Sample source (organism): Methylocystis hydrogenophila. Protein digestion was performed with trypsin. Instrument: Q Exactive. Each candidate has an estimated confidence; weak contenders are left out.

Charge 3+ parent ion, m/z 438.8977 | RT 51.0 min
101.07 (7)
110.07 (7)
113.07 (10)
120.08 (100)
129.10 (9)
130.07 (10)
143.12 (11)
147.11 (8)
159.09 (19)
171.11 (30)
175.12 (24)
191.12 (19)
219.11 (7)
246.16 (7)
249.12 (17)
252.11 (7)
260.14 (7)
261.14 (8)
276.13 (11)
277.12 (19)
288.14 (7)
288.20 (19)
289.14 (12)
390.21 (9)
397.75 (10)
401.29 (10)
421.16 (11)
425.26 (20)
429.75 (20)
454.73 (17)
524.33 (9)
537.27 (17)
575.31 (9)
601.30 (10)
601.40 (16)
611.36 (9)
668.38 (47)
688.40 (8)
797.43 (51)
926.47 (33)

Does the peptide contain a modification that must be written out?
No, none.

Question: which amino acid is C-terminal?
Arginine, R.

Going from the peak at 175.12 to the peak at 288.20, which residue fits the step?
The observed gap, 113.08, agrees with the residue mass of leucine or isoleucine (L/I), 113.08.

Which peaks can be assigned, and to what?
175.12 (y1 +R); 288.20 (y2 +L); 425.26 (y3 +H); 524.33 (y4 +V); 611.36 (y5 +S); 668.38 (y6 +G); 797.43 (y7 +E); 926.47 (y8 +E); 537.27 (y9^2+ +F); 601.30 (y11^2+ +GA); 171.11 (b2 +IG); 390.21 (y7-H2O^2+); 454.73 (y8-H2O^2+); 143.12 (a2); 191.12 (internal AF-CO); 219.11 (internal AF); 249.12 (internal FE-CO); 276.13 (internal GAF); 277.12 (internal FE); 110.07 (immonium H); 120.08 (immonium F)

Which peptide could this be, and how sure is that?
{"IGAFEEGSVHLR": "99%"}

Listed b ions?
b2.

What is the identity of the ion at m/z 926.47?
m/z 926.47 is y8: the last 8 residues (EEGSVHLR), charge 1+.

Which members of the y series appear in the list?
y1, y2, y3, y4, y5, y6, y7, y8, y9 and y11.